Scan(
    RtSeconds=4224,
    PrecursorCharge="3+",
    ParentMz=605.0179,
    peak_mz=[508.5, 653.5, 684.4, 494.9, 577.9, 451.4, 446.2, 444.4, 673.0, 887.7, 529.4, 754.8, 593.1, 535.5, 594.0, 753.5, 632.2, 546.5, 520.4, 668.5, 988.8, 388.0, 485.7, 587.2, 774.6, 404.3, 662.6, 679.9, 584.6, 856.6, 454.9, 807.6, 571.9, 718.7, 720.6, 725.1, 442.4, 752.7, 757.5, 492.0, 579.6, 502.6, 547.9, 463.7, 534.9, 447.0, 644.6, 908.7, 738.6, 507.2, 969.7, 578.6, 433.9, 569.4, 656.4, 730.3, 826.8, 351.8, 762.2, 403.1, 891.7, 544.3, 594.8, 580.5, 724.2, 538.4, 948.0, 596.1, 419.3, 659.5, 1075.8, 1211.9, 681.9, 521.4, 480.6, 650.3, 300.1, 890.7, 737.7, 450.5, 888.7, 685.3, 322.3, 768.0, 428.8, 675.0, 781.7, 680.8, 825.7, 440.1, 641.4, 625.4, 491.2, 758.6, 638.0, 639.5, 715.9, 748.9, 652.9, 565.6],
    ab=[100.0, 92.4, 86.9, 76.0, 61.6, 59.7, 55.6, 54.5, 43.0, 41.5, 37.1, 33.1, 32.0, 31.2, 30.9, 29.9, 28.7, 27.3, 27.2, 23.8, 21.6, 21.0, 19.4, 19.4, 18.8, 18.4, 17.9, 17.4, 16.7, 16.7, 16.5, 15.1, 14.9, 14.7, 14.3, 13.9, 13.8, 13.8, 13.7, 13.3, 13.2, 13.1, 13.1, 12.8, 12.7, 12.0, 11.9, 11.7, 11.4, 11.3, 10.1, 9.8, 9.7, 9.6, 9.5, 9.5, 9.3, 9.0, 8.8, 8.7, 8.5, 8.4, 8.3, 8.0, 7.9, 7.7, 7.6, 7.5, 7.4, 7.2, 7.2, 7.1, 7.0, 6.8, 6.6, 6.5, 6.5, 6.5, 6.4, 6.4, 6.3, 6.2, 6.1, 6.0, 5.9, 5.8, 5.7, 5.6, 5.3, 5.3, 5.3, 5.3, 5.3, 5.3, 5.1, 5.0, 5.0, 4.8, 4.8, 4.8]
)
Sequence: (+304.21)-LQPMITSETGK(+304.21)
Certainty: very strong
Not ruled out: n/a
Molecular formula: C67[13C]14H139N15[15N]4O24S; Monoisotopic mass: 1812.0312 Da; Mass error: +0.4 ppm; Bonds covered: 7 of 10; Protein match: Serum response factor (SRF, P11831); Protein positions: 202-212; Organism: Homo sapiens; Measured neutral mass: 1812.032 Da
Marked peaks: 508.5 y2; 653.5 b9^2; 494.9 b6^2; 451.4 y1; 444.4 b5^2; 673.0 b10-H2O^2; 887.7 b5; 529.4 b7-H2O^2 or b2-NH3; 546.5 b2; 520.4 y7^2; 988.8 b6; 774.6 b4; 807.6 y5-H2O; 720.6 y4-H2O; 644.6 b9-H2O^2; 908.7 y6-H2O; 738.6 y4; 538.4 b7^2; 1075.8 b7; 888.7 b5 13C; 825.7 y5

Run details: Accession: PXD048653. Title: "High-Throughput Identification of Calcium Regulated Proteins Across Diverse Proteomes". Species: Homo sapiens. Enzyme: trypsin. The instrument in this experiment was Orbitrap Eclipse; ions were fragmented by CID. The fragment scans are low resolution (about ±0.5 m/z).